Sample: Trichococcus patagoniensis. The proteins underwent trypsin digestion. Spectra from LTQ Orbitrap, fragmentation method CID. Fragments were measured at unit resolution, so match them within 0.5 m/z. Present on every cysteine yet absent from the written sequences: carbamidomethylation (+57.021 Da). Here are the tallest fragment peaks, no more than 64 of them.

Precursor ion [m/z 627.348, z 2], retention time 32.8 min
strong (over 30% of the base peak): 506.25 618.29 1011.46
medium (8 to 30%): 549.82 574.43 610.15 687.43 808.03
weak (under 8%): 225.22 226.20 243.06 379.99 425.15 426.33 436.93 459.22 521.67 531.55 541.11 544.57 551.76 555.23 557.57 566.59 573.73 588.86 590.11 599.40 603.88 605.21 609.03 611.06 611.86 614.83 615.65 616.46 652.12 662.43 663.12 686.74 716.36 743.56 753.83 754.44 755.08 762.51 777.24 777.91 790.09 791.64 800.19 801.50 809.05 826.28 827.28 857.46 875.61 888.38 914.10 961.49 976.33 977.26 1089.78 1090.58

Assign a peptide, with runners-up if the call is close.
  QNPGGLLDQALK - near certain

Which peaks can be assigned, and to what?
225.22	b2-H2O+
379.99	b4-NH3+
459.22	y4+
506.25	y10++
574.43	y5+
618.29	precursor-H2O++
662.43	b7-H2O+
687.43	y6+
777.24	b8-H2O+
857.46	y8+
1011.46	y10+

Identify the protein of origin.
Carboxyl-terminal processing protease (C8U37_10811, A0A2T5IKU0), residues 262 to 273.